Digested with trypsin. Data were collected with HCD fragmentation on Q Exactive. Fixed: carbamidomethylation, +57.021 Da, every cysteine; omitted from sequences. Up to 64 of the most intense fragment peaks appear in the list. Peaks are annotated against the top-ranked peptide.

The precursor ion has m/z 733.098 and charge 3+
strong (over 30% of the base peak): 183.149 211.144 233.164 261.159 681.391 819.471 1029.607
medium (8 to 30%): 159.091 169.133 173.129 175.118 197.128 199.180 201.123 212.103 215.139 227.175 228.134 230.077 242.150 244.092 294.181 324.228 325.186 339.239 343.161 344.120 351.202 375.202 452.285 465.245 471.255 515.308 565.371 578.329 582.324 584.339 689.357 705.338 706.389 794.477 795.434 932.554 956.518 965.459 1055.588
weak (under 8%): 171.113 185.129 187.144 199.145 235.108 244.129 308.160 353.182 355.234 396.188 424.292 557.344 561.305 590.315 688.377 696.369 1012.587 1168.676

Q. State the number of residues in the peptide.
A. 20 residues.

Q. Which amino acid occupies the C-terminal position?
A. Lysine, i.e. K.

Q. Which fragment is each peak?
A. [(171.113, "AV internal"), (183.149, "PI-28 internal"), (199.180, "IL-28 internal"), (211.144, "PI internal"), (212.103, "NP internal"), (227.175, "IL internal"), (228.134, "IN internal"), (233.164, "a2"), (242.150, "LQ internal"), (244.092, "DGA internal"), (244.129, "KD internal"), (261.159, "b2"), (294.181, "y2"), (324.228, "LPI internal"), (325.186, "INP internal"), (339.239, "PIK internal"), (343.161, "DGAV internal"), (351.202, "y3"), (355.234, "ILQ internal"), (375.202, "b3"), (452.285, "PILQ internal"), (465.245, "y4"), (515.308, "y9^2"), (561.305, "y5-17"), (565.371, "PILQI internal"), (578.329, "y5"), (582.324, "PIKDGA internal"), (681.391, "b13-17^2"), (689.357, "y6-17"), (706.389, "y6"), (819.471, "y7"), (932.554, "y8"), (956.518, "b9"), (1012.587, "y9-17"), (1029.607, "y9"), (1055.588, "b10"), (1168.676, "b11")]

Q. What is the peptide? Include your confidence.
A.
* FINPIKDGAVLPILQINGFK (99%)